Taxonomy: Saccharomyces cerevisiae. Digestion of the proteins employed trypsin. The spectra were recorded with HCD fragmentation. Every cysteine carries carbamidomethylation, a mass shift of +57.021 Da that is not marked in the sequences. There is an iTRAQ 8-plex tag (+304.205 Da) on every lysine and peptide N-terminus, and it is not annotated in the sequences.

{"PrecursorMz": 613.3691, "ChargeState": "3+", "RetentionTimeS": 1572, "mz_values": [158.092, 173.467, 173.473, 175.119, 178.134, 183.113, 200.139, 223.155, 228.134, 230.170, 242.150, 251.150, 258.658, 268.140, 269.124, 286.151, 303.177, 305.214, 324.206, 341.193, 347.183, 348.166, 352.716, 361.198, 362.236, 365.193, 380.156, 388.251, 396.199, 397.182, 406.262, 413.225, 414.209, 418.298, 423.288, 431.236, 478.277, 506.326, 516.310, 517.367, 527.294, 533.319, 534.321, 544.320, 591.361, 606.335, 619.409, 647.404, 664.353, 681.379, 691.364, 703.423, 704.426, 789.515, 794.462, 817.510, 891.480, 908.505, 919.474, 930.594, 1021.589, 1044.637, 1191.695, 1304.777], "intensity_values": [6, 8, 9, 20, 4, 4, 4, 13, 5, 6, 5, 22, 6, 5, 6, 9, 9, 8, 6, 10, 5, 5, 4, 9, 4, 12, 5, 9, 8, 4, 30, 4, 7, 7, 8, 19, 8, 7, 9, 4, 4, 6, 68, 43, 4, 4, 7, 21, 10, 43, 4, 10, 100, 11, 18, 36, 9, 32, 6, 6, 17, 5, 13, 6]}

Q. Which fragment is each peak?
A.
* 175.119 = y1
* 303.177 = y2
* 431.236 = y3
* 544.320 = y4
* 681.379 = y5
* 341.193 = y5^2+
* 794.462 = y6
* 908.505 = y7
* 1021.589 = y8
* 1191.695 = y10
* 1304.777 = y11
* 478.277 = y12^3+
* 406.262 = b1
* 534.321 = b2
* 647.404 = b3
* 704.426 = b4
* 817.510 = b5
* 930.594 = b6
* 1044.637 = b7
* 158.092 = y1-NH3
* 286.151 = y2-NH3
* 413.225 = y3-H2O
* 414.209 = y3-NH3
* 527.294 = y4-NH3
* 664.353 = y5-NH3
* 891.480 = y7-NH3
* 516.310 = b2-H2O
* 506.326 = a2
* 619.409 = a3
* 789.515 = a5
* 200.139 = int. LN-CO
* 223.155 = int. LH-CO
* 228.134 = int. LN
* 242.150 = int. QL
* 251.150 = int. LH
* 365.193 = int. NLH
* 305.214 = tag ion

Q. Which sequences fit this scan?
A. TQLGLLNLHLQQR
Assignment confidence: 99%